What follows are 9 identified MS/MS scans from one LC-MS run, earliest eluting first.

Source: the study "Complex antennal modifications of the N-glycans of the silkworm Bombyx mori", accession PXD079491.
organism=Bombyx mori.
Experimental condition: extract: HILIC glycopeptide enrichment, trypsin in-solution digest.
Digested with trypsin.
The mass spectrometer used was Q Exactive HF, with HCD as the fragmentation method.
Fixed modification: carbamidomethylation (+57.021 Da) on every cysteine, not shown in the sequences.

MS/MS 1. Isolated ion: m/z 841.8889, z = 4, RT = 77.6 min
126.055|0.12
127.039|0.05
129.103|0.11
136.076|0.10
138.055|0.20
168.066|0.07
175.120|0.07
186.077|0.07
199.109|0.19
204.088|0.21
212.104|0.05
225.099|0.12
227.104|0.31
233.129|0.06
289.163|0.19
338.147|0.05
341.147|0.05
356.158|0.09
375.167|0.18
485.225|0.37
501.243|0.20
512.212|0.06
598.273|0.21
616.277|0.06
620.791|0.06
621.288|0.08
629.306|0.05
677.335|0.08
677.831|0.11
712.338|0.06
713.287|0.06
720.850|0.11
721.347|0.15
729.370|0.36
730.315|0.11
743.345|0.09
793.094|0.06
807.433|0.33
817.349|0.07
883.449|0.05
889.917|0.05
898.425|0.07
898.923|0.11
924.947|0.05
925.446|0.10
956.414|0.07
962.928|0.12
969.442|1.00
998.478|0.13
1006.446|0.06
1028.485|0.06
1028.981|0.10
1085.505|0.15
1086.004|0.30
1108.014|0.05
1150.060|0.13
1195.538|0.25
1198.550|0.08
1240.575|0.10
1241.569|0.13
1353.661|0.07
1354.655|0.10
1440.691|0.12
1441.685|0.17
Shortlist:
1) RPPYSQPGNQDISPGGGSPYNPEPENQPDNR 0.90
Peak annotations:
136.076 → imm(Y)
175.120 → y1
199.109 → internal PE-CO
212.104 → internal NP
227.104 → internal PE
289.163 → y2
341.147 → internal NPE
356.158 → internal PGGGS
375.167 → internal PYN
485.225 → y8²⁺
501.243 → y4
512.212 → internal PGNQD
598.273 → y10²⁺
620.791 → b11²⁺
621.288 → b11²⁺+i
629.306 → y5
677.335 → b12²⁺
677.831 → b12²⁺+i
712.338 → b6-NH3
720.850 → b13²⁺
721.347 → b13²⁺+i
729.370 → b6
743.345 → y6
883.449 → b8
889.917 → b18-NH3²⁺
898.425 → b18²⁺
898.923 → b18²⁺+i
962.928 → y18²⁺
969.442 → y8
1006.446 → y19²⁺
1028.485 → b20²⁺
1028.981 → b20²⁺+i
1085.505 → b21²⁺
1086.004 → b21²⁺+i
1195.538 → y10
1198.550 → b23²⁺
1240.575 → b11
1241.569 → b11+i
1353.661 → b12
1354.655 → b12+i
1440.691 → b13
1441.685 → b13+i

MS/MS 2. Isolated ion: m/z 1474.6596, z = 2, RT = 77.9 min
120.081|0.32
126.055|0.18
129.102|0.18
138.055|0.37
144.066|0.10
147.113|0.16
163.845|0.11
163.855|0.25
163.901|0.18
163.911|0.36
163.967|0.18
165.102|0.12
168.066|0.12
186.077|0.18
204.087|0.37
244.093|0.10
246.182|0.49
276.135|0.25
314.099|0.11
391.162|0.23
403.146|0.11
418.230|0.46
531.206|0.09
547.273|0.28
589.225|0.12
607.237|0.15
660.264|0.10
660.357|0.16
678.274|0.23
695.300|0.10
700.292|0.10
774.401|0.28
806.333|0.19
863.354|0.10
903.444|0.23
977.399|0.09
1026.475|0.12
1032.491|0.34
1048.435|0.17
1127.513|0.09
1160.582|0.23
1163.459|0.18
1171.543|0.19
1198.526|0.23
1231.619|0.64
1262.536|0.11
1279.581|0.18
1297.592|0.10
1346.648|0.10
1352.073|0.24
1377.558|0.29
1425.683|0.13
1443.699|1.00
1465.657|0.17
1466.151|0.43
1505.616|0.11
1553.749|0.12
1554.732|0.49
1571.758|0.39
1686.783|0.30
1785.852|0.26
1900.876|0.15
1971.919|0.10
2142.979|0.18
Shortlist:
1) FQDSEAQGNADVDQPDAKEENLEGDVK 0.99
Peak annotations:
120.081 → imm(F)
129.102 → y1-H2O
147.113 → y1
244.093 → internal QD
246.182 → y2
276.135 → b2
391.162 → b3
403.146 → internal DSEA
418.230 → y4
547.273 → y5
589.225 → b5-H2O
607.237 → b5
660.264 → b6-H2O
660.357 → y6
678.274 → b6
774.401 → y7
806.333 → b7
863.354 → b8
903.444 → y8
977.399 → b9
1032.491 → y9
1048.435 → b10
1127.513 → y21-NH3²⁺
1160.582 → y10
1163.459 → b11
1171.543 → y22²⁺
1231.619 → y11
1262.536 → b12
1279.581 → y24²⁺
1346.648 → y12
1352.073 → b25²⁺
1377.558 → b13
1425.683 → y13-H2O
1443.699 → y13
1465.657 → parent-H2O²⁺
1466.151 → parent-NH3²⁺
1505.616 → b14
1553.749 → y14-H2O
1554.732 → y14-NH3
1571.758 → y14
1686.783 → y15
1785.852 → y16
1900.876 → y17
1971.919 → y18
2142.979 → y20

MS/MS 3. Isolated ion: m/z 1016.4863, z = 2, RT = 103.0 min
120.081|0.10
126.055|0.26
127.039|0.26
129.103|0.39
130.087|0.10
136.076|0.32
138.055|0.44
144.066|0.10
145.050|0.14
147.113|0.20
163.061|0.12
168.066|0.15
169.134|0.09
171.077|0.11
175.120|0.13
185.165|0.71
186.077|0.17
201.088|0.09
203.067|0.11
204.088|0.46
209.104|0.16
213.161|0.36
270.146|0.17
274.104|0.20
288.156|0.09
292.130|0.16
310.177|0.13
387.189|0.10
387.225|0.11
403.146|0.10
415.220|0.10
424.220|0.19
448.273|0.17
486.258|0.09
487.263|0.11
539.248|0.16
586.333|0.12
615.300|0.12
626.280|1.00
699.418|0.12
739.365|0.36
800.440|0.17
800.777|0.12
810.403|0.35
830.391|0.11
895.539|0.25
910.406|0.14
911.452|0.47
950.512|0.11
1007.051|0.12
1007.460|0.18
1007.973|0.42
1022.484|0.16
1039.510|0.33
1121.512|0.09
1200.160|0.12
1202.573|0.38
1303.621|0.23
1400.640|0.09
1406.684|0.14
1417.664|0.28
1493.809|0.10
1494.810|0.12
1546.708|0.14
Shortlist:
1) LVSDAENTYQTAISDNYK 0.99
Peak annotations:
129.103 → y1-H2O
130.087 → y1-NH3
136.076 → imm(Y)
147.113 → y1
185.165 → a2
201.088 → internal AE
203.067 → internal SD
213.161 → b2
274.104 → internal SDA
292.130 → internal YQ
310.177 → y2
387.189 → internal AISD
387.225 → a4
403.146 → internal SDAE
415.220 → b4
424.220 → y3
486.258 → b5
539.248 → y4
615.300 → b6
626.280 → y5
739.365 → y6
810.403 → y7
830.391 → b8
910.406 → y16²⁺
911.452 → y8
1007.973 → parent-NH3²⁺
1022.484 → y9-NH3
1039.510 → y9
1121.512 → b10
1202.573 → y10
1303.621 → y11
1400.640 → y12-NH3
1406.684 → b13
1417.664 → y12
1546.708 → y13

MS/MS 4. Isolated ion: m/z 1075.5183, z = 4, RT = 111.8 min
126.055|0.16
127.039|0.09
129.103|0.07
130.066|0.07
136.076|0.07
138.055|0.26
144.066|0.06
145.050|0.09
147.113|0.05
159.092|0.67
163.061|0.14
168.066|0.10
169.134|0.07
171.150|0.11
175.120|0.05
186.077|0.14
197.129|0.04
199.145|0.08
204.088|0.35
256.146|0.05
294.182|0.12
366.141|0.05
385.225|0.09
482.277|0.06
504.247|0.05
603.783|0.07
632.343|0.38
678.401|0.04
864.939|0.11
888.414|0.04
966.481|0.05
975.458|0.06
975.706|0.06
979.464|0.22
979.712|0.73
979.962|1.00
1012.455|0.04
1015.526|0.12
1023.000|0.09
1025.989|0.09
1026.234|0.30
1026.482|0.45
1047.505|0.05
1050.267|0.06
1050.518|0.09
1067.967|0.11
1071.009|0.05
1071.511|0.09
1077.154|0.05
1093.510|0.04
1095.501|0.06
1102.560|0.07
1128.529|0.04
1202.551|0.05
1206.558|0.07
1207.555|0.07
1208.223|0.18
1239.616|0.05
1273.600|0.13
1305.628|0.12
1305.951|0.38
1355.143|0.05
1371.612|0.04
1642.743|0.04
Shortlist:
1) VVWPPVPETNGYHNPQQQSPVYDNNAQHSPSAQPPYQK 0.90
Peak annotations:
129.103 → y1-H2O
136.076 → imm(Y)
147.113 → y1
159.092 → imm(W)
171.150 → a2
199.145 → b2
294.182 → internal PPV
385.225 → b3
482.277 → b4
632.343 → y5
678.401 → b6
979.464 → y35⁴⁺
979.712 → y35⁴⁺+i
979.962 → y35⁴⁺+2i
1015.526 → y9
1025.989 → y36⁴⁺
1026.234 → y36⁴⁺+i
1026.482 → y36⁴⁺+2i
1071.009 → y19²⁺
1071.511 → b19-NH3²⁺
1102.560 → y10
1239.616 → y11
1355.143 → y24²⁺

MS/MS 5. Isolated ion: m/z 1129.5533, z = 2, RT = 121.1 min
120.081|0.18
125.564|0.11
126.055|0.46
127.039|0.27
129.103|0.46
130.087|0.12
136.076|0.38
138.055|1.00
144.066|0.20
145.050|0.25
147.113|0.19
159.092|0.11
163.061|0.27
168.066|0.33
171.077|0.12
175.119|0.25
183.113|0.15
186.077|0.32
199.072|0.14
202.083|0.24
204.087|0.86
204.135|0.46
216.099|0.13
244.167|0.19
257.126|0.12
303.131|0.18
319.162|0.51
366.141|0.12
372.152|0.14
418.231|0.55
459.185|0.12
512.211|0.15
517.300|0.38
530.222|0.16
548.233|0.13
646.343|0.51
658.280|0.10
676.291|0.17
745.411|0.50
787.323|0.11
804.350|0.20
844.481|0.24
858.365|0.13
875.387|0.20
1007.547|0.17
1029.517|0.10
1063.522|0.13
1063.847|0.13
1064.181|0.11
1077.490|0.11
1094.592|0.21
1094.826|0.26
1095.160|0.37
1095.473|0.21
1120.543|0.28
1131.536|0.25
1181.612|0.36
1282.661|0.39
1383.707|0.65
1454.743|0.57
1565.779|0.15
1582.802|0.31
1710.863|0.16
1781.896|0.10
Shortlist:
1) SNTSSAQQATTSSYVVEVVDGK 0.99
Peak annotations:
129.103 → y1-H2O
130.087 → y1-NH3
136.076 → imm(Y)
147.113 → y1
202.083 → b2
204.135 → y2
216.099 → internal NT
257.126 → internal QQ
303.131 → b3
319.162 → y3
372.152 → b4-H2O
418.231 → y4
459.185 → b5-H2O
517.300 → y5
530.222 → b6-H2O
548.233 → b6
646.343 → y6
658.280 → b7-H2O
676.291 → b7
745.411 → y7
787.323 → b8-NH3
804.350 → b8
844.481 → y8
858.365 → b9-NH3
875.387 → b9
1007.547 → y9
1077.490 → b11
1120.543 → parent-H2O²⁺
1181.612 → y11
1282.661 → y12
1383.707 → y13
1454.743 → y14
1565.779 → y15-NH3
1582.802 → y15
1710.863 → y16
1781.896 → y17

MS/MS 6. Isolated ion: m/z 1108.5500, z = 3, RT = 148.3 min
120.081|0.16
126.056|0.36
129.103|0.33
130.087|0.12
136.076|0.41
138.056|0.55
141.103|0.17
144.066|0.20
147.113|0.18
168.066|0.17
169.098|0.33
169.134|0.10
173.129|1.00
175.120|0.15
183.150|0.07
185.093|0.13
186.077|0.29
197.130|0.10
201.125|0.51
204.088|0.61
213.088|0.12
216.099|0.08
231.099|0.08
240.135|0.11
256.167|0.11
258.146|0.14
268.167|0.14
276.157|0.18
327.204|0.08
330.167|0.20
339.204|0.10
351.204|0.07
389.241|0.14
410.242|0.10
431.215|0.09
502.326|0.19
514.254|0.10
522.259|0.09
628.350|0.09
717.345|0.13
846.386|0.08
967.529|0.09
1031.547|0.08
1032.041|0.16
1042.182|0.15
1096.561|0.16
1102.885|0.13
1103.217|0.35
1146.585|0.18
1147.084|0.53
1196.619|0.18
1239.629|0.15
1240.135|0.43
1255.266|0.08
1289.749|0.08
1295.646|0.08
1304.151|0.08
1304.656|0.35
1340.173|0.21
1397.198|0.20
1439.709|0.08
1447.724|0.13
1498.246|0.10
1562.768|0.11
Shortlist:
1) TVETTNAESVTENNESTLDTLKDETVLIEK 0.90
Peak annotations:
129.103 → y1-H2O
130.087 → y1-NH3
147.113 → y1
173.129 → a2
201.125 → b2
258.146 → y2-H2O
276.157 → y2
330.167 → b3
389.241 → y3
431.215 → b4
502.326 → y4
514.254 → b5-H2O
717.345 → b7
846.386 → b8
1102.885 → parent-NH3³⁺
1103.217 → parent-NH3³⁺+i
1146.585 → y20²⁺
1239.629 → y22²⁺
1240.135 → y22²⁺+i
1295.646 → y23-NH3²⁺
1304.151 → y23²⁺

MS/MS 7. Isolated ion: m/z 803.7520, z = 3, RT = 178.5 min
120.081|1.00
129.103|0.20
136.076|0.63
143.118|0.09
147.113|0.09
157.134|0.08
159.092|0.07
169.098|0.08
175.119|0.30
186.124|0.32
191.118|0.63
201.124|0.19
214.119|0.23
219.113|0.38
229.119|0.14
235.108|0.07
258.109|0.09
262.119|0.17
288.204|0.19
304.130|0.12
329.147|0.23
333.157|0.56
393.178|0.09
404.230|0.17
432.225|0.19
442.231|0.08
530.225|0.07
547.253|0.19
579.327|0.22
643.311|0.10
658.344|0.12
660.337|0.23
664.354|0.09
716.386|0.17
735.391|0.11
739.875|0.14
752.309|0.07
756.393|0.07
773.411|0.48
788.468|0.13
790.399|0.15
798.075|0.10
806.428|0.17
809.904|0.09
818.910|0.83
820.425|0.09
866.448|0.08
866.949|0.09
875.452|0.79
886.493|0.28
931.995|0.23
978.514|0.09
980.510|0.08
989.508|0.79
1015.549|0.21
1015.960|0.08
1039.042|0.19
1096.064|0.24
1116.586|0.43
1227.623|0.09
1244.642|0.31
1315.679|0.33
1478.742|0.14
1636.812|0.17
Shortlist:
1) AFNVDIIGTYAQTELGHGTFVR 0.99
Peak annotations:
120.081 → imm(F)
136.076 → imm(Y)
175.119 → y1
186.124 → internal NV-CO
191.118 → a2
201.124 → internal DI-CO
214.119 → internal NV
219.113 → b2
229.119 → internal DI
235.108 → internal YA
262.119 → internal FN
329.147 → internal NVD
333.157 → b3
393.178 → internal GTYA
404.230 → y3-NH3
432.225 → b4
442.231 → internal NVDI
530.225 → b5-NH3
547.253 → b5
579.327 → y5
643.311 → b6-NH3
658.344 → y12²⁺
660.337 → b6
716.386 → y6
739.875 → y13²⁺
756.393 → b7-NH3
790.399 → y14²⁺
798.075 → parent-NH3³⁺
809.904 → y15-H2O²⁺
818.910 → y15²⁺
866.448 → y16-H2O²⁺
866.949 → y16-H2O²⁺+i
875.452 → y16²⁺
886.493 → y8
931.995 → y17²⁺
980.510 → y18-H2O²⁺
989.508 → y18²⁺
1039.042 → y19²⁺
1096.064 → y20²⁺
1116.586 → y10
1227.623 → y11-NH3
1244.642 → y11
1315.679 → y12
1478.742 → y13
1636.812 → b15

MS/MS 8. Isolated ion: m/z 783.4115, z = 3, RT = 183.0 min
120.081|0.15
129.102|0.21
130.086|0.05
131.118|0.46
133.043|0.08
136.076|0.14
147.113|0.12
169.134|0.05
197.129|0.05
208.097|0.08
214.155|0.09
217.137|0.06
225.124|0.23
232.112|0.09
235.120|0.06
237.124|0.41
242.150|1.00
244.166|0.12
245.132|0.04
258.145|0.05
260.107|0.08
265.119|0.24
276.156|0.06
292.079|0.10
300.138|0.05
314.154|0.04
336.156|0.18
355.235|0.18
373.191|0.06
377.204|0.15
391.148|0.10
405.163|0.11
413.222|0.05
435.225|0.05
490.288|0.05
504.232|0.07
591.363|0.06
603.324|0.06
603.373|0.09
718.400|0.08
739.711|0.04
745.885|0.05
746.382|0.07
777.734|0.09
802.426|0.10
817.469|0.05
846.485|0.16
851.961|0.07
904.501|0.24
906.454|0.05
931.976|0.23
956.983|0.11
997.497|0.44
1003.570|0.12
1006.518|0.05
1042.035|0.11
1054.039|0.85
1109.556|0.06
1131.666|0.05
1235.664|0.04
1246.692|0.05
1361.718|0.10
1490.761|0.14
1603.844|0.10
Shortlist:
1) LQIMCVIEDDKVSVDLLTEK 0.99
Peak annotations:
129.102 → y1-H2O
130.086 → y1-NH3
133.043 → imm(C(cam))
147.113 → y1
214.155 → a2
217.137 → internal IM-CO
225.124 → b2-NH3
232.112 → internal CV-CO
242.150 → b2
245.132 → internal IM
258.145 → y2-H2O
260.107 → internal CV
276.156 → y2
292.079 → internal MC
355.235 → b3
373.191 → internal QIM
377.204 → y3
391.148 → internal MCV
405.163 → internal IMC
490.288 → y4
504.232 → internal IMCV
603.373 → y5
718.400 → y6
745.885 → y13²⁺
746.382 → y13²⁺+i
777.734 → parent-NH3³⁺
802.426 → y14²⁺
817.469 → y7
851.961 → y15²⁺
904.501 → y8
931.976 → y16²⁺
997.497 → y17²⁺
1003.570 → y9
1054.039 → y18²⁺
1109.556 → y19-NH3²⁺
1131.666 → y10
1246.692 → y11
1361.718 → y12
1490.761 → y13
1603.844 → y14

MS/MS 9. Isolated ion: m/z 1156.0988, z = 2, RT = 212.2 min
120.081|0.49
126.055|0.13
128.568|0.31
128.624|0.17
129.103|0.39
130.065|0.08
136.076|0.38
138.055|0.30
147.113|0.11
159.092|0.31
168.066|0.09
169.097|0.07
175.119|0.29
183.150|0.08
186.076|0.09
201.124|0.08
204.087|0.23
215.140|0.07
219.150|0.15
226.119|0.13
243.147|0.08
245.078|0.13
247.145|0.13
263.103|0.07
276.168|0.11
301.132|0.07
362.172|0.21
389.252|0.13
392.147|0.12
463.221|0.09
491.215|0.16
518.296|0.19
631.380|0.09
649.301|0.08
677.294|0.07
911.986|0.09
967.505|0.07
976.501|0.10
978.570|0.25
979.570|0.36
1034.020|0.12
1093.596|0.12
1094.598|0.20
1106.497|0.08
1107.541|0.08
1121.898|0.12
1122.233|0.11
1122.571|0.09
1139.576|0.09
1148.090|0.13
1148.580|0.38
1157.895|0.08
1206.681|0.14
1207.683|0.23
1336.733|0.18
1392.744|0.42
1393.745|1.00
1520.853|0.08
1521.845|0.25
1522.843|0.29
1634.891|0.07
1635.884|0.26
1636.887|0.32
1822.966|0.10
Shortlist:
1) VFDEWNKGELDSFLIEITR 0.99
Peak annotations:
120.081 → imm(F)
159.092 → imm(W)
175.119 → y1
219.150 → a2
247.145 → b2
276.168 → y2
362.172 → b3
389.252 → y3
392.147 → internal FDE
463.221 → a4
491.215 → b4
518.296 → y4
631.380 → y5
649.301 → a5
677.294 → b5
978.570 → y8
1093.596 → y9
1206.681 → y10
1392.744 → y12
1520.853 → y13
1634.891 → y14